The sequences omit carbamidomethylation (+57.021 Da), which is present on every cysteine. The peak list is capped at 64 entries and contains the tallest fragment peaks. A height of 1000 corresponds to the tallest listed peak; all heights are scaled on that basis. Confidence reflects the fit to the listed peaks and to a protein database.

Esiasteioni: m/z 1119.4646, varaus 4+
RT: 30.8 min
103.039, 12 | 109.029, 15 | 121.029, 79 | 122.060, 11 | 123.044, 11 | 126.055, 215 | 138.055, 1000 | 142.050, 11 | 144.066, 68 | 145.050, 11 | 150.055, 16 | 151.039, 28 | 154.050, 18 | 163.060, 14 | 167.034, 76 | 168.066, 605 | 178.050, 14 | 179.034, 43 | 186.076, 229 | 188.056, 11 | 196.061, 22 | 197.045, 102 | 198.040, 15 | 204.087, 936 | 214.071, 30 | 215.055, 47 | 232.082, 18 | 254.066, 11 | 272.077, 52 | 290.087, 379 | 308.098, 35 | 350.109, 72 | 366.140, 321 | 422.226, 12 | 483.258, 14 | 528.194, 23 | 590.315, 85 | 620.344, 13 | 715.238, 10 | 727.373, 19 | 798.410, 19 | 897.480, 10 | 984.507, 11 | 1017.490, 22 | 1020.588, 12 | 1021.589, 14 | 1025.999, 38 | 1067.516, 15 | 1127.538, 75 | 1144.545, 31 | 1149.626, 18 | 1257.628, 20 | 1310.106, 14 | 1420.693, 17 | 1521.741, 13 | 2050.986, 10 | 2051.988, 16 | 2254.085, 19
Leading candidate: SSLNQTYICSVAHPASSTK carrying about 2424 Da of N-glycan of unsettled composition (90%)
Fragment matches:
m/z 138.06: oxonium HexNAc fragment
m/z 144.07: oxonium HexNAc fragment
m/z 168.07: oxonium HexNAc-2H2O
m/z 186.08: oxonium HexNAc-H2O
m/z 204.09: oxonium HexNAc
m/z 290.09: oxonium NeuGc-H2O
m/z 308.10: oxonium NeuGc
m/z 366.14: oxonium HexHexNAc
m/z 422.23: y4
m/z 528.19: oxonium Hex2HexNAc
m/z 590.32: y6
m/z 727.37: y7
m/z 798.41: y8
m/z 897.48: y9
m/z 984.51: y10
m/z 1026.00: Y0²⁺
m/z 1127.54: Y1²⁺
m/z 1144.55: y11
m/z 1257.63: y12
m/z 1310.11: Y3²⁺
m/z 1420.69: y13
m/z 1521.74: y14
m/z 2050.99: Y0
m/z 2051.99: Y0 isotope
m/z 2254.09: Y1

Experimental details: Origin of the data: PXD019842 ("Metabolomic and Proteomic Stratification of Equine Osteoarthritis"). The sample under study is from Equus caballus. Sample details: material: synovial fluid; extract: native (no depletion). Digestion: trypsin. The instrument was Q Exactive.